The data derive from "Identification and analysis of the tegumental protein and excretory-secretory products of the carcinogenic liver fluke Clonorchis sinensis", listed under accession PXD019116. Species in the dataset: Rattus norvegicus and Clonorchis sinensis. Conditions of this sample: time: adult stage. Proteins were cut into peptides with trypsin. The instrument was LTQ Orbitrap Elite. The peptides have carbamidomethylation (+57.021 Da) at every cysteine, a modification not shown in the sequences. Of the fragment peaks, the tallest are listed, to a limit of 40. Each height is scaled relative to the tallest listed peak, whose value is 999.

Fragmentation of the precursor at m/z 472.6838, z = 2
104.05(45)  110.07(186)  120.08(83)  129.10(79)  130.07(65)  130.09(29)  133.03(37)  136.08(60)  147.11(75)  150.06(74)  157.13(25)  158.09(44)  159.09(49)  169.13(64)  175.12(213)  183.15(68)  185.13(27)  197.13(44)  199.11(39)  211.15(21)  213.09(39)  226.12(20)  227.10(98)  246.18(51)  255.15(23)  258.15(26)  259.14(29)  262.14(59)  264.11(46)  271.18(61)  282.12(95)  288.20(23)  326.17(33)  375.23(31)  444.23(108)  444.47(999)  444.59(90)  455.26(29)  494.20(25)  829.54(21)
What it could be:
1. SGHPDWDM (0.90)
Molecular formula: C40H53N11O14S
Mass error: +3.8 ppm
Intensity explained: 16%
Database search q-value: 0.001
Neutral mass: 943.353 Da
Order not fixed by the main ion series: S1-H3, P4-D5, W6-D7
Annotated peaks: 104.05 imm M, 110.07 imm H, 150.06 y1, 159.09 imm W, 264.11 b3-H2O, 282.12 b3, 494.20 b5